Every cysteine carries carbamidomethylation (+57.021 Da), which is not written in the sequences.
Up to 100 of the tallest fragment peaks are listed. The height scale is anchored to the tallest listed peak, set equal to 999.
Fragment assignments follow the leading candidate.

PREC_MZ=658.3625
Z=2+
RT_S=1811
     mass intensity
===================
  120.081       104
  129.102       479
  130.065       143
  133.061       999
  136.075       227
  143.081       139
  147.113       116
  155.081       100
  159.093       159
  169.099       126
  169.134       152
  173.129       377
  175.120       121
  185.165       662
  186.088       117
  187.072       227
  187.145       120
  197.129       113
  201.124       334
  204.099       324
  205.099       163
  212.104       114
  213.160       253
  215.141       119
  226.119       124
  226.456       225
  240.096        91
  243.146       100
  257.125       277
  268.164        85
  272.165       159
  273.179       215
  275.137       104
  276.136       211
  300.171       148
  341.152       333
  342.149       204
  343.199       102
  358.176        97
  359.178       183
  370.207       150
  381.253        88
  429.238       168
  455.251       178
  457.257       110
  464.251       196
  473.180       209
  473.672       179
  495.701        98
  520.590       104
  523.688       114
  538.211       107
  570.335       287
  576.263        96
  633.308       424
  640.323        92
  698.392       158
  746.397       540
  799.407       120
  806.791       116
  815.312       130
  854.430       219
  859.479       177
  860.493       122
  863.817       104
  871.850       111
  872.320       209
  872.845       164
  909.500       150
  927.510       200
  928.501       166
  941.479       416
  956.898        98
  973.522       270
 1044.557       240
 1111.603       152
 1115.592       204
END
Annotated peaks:
| m/z | ion |
|---|---|
| 136.075 | imm Y |
| 173.129 | a2 |
| 175.120 | y1 |
| 201.124 | b2 |
| 257.125 | internal-AAN |
| 272.165 | b3 |
| 343.199 | b4 |
| 370.207 | internal-IAAN |
| 570.335 | b6 |
| 633.308 | y5 |
| 746.397 | y6 |
| 859.479 | y7 |
| 973.522 | y8 |
| 1044.557 | y9 |
| 1115.592 | y10 |
Proposed peptides:
* SIAANIIGTHYR - near certain, 99%
Modifications: none
Chemical formula: C58H94N18O17
Calculated mass: 1314.7044 Da
Precursor mass error: +4.6 ppm
Intensity explained: 26%
Bond coverage: 7 of 11
Measured neutral mass: 1314.710 Da
Residues the ladder does not order: S1-I2, G8-Y11

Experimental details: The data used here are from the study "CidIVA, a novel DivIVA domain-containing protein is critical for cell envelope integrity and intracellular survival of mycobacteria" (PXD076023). Sample details: organism: Mycobacterium smegmatis; material: cell lysate immunoprecipitate; treatment: anti-FLAG pull-down; time: 12 h growth. Proteolysis was carried out with trypsin. Mass spectrometer: orbitrap. Fragmentation method: HCD.